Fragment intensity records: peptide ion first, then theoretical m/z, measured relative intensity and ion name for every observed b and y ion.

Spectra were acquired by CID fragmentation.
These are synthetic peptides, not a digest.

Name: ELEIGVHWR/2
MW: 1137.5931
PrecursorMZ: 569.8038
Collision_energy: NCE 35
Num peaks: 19
175.119 20 y1
243.134 70 b2
327.677 30 y5++
361.198 240 y2
372.177 160 b3
384.219 150 y6++
448.741 230 y7++
482.748 20 b8++
485.261 30 b4
498.257 999 y3
505.283 130 y8++
542.282 60 b5
597.326 130 y4
641.350 40 b6
654.347 739 y5
767.431 380 y6
778.409 120 b7
896.474 230 y7
964.489 40 b8

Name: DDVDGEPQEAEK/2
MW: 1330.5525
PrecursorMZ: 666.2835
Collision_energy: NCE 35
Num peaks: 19
231.061 30 b2
276.155 20 y2
330.130 90 b3
347.193 50 y3
445.157 130 b4
476.235 30 y4
502.178 40 b5
551.257 200 y10++
604.294 20 y5
631.221 629 b6
701.346 999 y6
830.389 80 y7
856.332 30 b8
887.411 300 y8
985.375 70 b9
1002.437 430 y9
1056.412 50 b10
1101.506 20 y10
1185.454 110 b11

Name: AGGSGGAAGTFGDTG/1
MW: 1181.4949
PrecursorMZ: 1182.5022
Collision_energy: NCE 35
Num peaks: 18
458.199 30 b7
496.204 60 y5
529.237 100 b8
586.258 40 b9
597.251 40 y6
654.273 210 y7
687.306 120 b10
725.310 390 y8
796.347 110 y9
834.374 200 b11
853.369 120 y10
891.396 70 b12
910.390 210 y11
997.422 100 y12
1006.422 999 b13
1054.444 380 y13
1107.470 549 b14
1111.465 70 y14